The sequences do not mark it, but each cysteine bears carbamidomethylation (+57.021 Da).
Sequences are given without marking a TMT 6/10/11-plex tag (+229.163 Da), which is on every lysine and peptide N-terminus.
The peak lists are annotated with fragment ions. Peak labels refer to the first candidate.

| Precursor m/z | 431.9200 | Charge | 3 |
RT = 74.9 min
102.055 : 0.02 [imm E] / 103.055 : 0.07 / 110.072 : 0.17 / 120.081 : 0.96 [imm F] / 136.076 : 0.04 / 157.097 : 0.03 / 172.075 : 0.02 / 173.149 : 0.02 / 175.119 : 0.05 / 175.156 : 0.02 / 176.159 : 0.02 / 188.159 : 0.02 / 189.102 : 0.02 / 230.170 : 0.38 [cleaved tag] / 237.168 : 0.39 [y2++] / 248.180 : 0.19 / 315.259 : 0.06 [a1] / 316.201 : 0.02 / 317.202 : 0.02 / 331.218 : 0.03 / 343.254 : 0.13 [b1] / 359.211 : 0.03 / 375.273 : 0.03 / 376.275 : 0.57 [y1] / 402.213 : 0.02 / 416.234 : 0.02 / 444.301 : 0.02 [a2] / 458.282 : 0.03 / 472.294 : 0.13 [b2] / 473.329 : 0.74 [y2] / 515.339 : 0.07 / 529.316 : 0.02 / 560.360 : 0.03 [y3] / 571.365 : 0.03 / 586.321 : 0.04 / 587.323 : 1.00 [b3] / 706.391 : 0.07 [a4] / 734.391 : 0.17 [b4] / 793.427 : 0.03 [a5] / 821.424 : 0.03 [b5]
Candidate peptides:
* LEDFSPK 0.99
PTMs: only the fixed ones
Molecular formula: C54[13C]8H98N10[15N]2O17
Share of listed intensity explained: 82%
Backbone bonds with an ion: 6 of 6
Residues whose order the peaks leave open: none

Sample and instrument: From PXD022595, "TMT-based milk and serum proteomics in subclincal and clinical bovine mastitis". Species sampled: Bos taurus. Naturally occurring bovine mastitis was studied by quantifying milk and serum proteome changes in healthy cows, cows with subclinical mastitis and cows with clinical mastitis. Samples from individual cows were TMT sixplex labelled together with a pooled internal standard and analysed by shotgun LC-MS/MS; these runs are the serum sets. The sample: material: serum. enzyme=trypsin. The spectra were recorded on Q Exactive.